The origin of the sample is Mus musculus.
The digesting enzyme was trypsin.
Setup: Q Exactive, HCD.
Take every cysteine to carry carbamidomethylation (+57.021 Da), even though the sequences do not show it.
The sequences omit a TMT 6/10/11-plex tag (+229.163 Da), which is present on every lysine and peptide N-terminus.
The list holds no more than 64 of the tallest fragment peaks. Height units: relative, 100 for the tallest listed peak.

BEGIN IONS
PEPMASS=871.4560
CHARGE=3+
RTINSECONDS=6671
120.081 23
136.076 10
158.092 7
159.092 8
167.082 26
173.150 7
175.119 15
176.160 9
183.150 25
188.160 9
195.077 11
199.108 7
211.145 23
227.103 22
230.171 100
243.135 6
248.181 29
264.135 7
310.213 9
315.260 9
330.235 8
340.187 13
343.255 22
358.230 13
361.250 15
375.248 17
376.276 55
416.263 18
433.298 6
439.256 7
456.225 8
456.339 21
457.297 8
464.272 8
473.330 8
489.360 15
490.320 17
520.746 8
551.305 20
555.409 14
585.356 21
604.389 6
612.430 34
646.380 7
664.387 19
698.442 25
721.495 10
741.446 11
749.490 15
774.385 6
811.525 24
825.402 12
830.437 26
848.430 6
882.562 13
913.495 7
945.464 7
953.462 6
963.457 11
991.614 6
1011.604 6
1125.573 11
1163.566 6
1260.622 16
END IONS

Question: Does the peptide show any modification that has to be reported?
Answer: Yes. Reportable: phosphorylation on S9.

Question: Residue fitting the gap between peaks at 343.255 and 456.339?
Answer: The spacing comes out at 113.084. That corresponds to leucine or isoleucine (L/I), residue mass 113.084.

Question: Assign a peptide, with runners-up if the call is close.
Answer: ILVGHLEPS[Phospho]PPAFDGELDLQR (0.90)

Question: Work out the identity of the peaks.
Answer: imm(F) at 120.081 | y1-NH3 at 158.092 | y1 at 175.119 | tag ion at 230.171 | a1 at 315.260 | int LEP at 340.187 | b1 at 343.255 | b5 2+ at 375.248 | y3 at 416.263 | b2 at 456.339 | b3 at 555.409 | b4 at 612.430 | a5 at 721.495 | b5 at 749.490 | y7 at 830.437 | y8 at 945.464 | b7 at 991.614 | y10 at 1163.566 | y11 at 1260.622

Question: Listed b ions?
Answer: b1, b2, b3, b4, b5 and b7.

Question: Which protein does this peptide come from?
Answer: Zinc finger protein 219 (Znf219, Q6IQX8), residues 8 to 28 (shared; other genes: 1).

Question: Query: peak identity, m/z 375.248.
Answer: The peak at m/z 375.248 belongs to b5 2+, i.e. the first 5 residues (ILVGH), charge 2+.